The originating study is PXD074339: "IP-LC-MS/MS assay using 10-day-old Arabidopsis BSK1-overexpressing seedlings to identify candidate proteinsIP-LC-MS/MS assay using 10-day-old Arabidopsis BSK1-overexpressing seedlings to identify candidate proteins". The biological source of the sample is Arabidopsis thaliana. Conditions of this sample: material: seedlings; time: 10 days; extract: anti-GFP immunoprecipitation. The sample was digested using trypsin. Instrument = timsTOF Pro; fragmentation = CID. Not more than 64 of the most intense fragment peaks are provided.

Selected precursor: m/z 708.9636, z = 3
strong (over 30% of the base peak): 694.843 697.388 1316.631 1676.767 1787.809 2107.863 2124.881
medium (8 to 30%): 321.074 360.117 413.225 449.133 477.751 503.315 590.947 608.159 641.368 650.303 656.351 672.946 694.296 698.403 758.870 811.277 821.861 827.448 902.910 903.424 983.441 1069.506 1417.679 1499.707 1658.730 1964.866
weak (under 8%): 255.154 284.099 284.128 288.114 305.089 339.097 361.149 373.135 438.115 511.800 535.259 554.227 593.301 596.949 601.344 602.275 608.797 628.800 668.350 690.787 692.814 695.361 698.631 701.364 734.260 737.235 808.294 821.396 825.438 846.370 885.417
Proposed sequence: C[+57.0215]C[+57.0215]QC[+57.0215]QATFDEGAGHQVTR (prob. 0.99)
Mods: carbamidomethylation on C1, carbamidomethylation on C2 and carbamidomethylation on C4
Theoretical neutral mass: 2123.8571 Da
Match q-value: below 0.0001
Annotated peaks:
y6: 697.39
y8: 825.44
y8²⁺: 413.23
y9²⁺: 477.75
y10: 1069.51
y10²⁺: 535.26
y11²⁺: 608.80
y13²⁺: 694.84
y14²⁺: 758.87
y15: 1676.77
y16²⁺: 902.91
y17: 1964.87
b2: 321.07
b3: 449.13
b5: 737.24
y12-H2O²⁺: 650.30
y14-NH3: 1499.71
y15-H2O: 1658.73
y16-NH3: 1787.81
precursor: 2124.88